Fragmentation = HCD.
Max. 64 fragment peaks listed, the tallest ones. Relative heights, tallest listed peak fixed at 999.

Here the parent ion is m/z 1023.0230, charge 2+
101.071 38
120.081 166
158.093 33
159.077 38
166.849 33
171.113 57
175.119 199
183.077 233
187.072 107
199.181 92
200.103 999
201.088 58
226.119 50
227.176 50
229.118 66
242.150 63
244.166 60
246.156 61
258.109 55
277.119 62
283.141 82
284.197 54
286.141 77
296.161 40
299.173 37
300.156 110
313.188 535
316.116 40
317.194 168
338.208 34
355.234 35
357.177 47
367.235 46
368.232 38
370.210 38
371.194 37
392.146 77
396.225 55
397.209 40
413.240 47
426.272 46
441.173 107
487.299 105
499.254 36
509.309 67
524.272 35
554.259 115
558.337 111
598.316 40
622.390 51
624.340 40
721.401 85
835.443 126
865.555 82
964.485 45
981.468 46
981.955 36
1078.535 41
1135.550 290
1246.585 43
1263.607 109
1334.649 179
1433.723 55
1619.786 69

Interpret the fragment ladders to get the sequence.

Precursor record: m/z 1023.0230 | charge 2+ | neutral mass 2044.031 Da.

In the y series, reading runs from the C-terminus and begins at water plus a proton (19.018):
y1 175.119: +156.101 = R
y2 246.156: +71.037 = A
y3 317.194: +71.038 = A
y5 487.299: +170.105 = a gap consistent with A + V, or G + L/I
y6 558.337: +71.038 = A
y7 721.401: +163.064 = Y
y8 835.443: +114.042 = N
y9 964.485: +129.042 = E
y10 1078.535: +114.050 = N
y11 1135.550: +57.015 = G
y12 1263.607: +128.057 = Q
y13 1334.649: +71.042 = A
y14 1433.723: +99.074 = V
y ion 1619.786: +186.063 = a gap consistent with W, or A + D, or E + G
Difference between MH+ and the last y ion: 425.25 = a gap, left open

b ladder (N-terminus first), start = proton (1.007):
b2 200.103: +199.096 = a gap consistent with A + Q
b3 313.188: +113.085 = L/I
b4 426.272: +113.084 = L/I

These singly charged ions give only part of the sequence: <199.096>LL<186.063>VAQGNENYA<170.105>AAR. L stands for leucine or isoleucine, which have the same mass.

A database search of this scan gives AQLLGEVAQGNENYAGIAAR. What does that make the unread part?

The gap of 199.096 is AQ, calculated 199.096.
The gap of 186.063 is GE, calculated 186.064.
The gap of 170.105 is GI, calculated 170.106.
Total: 2044.034 Da calculated, 2044.031 Da from the precursor.

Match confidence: secure, 99%
Peak assignments: 101.071 -> Q immonium, 158.093 -> y1-NH3+, 159.077 -> int GE-CO, 171.113 -> int LG, 175.119 -> y1+, 183.077 -> b2-NH3+, 187.072 -> int GE, 199.181 -> int LL-CO, 200.103 -> b2+, 227.176 -> int LL, 229.118 -> int EV, 242.150 -> int QL, 246.156 -> y2+, 284.197 -> int LLG, 286.141 -> int GEV, 296.161 -> b3-NH3+, 299.173 -> int VAQ, 300.156 -> int LGE, 313.188 -> b3+, 317.194 -> y3+, 355.234 -> int QLL, 357.177 -> int GEVA, 413.240 -> int LLGE, 426.272 -> b4+, 487.299 -> y5+, 558.337 -> y6+, 721.401 -> y7+, 835.443 -> y8+, 964.485 -> y9+, 1078.535 -> y10+, 1135.550 -> y11+, 1246.585 -> y12-NH3+, 1263.607 -> y12+, 1334.649 -> y13+, 1433.723 -> y14+, 1619.786 -> y16+